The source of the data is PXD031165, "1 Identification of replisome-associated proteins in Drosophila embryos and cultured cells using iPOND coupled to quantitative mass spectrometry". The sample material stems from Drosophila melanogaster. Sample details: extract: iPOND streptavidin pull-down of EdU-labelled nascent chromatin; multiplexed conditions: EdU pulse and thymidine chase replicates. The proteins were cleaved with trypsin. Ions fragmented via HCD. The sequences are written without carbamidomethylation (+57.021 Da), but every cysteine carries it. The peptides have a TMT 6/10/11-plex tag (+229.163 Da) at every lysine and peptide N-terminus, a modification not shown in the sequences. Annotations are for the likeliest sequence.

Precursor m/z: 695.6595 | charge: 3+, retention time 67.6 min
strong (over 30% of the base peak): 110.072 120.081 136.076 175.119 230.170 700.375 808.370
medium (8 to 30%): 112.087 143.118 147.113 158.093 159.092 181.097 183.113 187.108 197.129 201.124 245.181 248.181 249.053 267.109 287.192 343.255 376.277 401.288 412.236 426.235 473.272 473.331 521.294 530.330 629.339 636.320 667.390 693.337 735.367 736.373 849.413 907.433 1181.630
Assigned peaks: 230.170 intact tag; 175.119 y_1+; 120.081 immonium F; 700.375 y_7-CH4SO+; 735.367 b_4+; 693.337 y_6+; 158.093 y_1-NH3+; 473.272 b_2+; 629.339 y_6-CH4SO+; 287.192 b_1+; 159.092 immonium W; 849.413 b_5+; 112.087 immonium R-NH3
Shortlist:
#1 GWFDNGGGDSVANM[Oxidation]VSAR (0.90)
PTMs: oxidation on M14 | Molecular formula: C85[13C]4H134N25[15N]O30S | Theoretical neutral mass: 2083.9584 Da | Precursor error: -0.8 ppm | Explained intensity: 42% | From protein: Replication protein A 70 kDa DNA-binding subunit (RPA1, Q24492) | Organism: Drosophila melanogaster | Precursor neutral mass: 2083.957 Da